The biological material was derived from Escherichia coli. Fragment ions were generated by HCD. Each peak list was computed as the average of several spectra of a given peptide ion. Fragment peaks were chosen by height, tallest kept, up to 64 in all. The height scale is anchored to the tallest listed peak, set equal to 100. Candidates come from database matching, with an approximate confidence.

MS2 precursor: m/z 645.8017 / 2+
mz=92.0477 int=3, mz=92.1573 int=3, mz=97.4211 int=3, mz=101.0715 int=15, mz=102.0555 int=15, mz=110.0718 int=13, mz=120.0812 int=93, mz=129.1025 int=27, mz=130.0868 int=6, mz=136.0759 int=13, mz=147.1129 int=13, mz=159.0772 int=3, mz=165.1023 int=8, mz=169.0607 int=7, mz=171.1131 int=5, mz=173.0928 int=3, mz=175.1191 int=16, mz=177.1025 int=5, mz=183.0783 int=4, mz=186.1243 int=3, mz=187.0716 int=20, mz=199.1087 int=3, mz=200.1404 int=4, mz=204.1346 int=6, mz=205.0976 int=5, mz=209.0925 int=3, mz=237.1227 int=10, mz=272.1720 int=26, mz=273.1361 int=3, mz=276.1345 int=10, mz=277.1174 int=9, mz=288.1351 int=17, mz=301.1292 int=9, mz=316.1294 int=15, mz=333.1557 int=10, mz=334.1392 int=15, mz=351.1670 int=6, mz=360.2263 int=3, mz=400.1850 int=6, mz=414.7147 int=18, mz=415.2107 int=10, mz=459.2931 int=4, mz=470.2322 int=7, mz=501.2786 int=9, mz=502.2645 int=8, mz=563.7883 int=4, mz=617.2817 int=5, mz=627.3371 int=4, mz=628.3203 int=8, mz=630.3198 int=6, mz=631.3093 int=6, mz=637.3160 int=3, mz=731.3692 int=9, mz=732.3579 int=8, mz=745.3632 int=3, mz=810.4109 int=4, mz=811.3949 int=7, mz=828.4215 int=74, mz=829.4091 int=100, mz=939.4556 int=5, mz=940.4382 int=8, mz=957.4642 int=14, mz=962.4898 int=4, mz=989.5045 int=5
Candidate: EGFQ(deam)PTETQPR
Conf.: 0.90
Lower-ranked matches: EGFQPTETQ(deam)PR - 0.05
The doubt is over which residue is modified.
Modified residues: deamidation on Q4
Chemical formula: C55H83N15O21
Explained intensity: 55%
Bond coverage: 8 of 10
Source protein: 6-phosphogluconolactonase (pgl, P52697)
Organism: Escherichia coli
Ions assigned for the leading candidate:
175.1191 → y1
272.1720 → y2
501.2786 → y4
630.3198 → y5
731.3692 → y6
828.4215 → y7
414.7147 → y7²⁺
957.4642 → y8
187.0716 → b2
334.1392 → b3
810.4109 → y7-H2O
811.3949 → y7-NH3
939.4556 → y8-H2O
940.4382 → y8-NH3
470.2322 → y8-H2O²⁺
169.0607 → b2-H2O
316.1294 → b3-H2O
102.0555 → a1
159.0772 → a2
171.1131 → int. PT-CO
177.1025 → int. GF-CO
199.1087 → int. PT
205.0976 → int. GF
277.1174 → int. FQ(deam)
101.0715 → imm(Q)
120.0812 → imm(F)
415.2107 → y7²⁺ isotope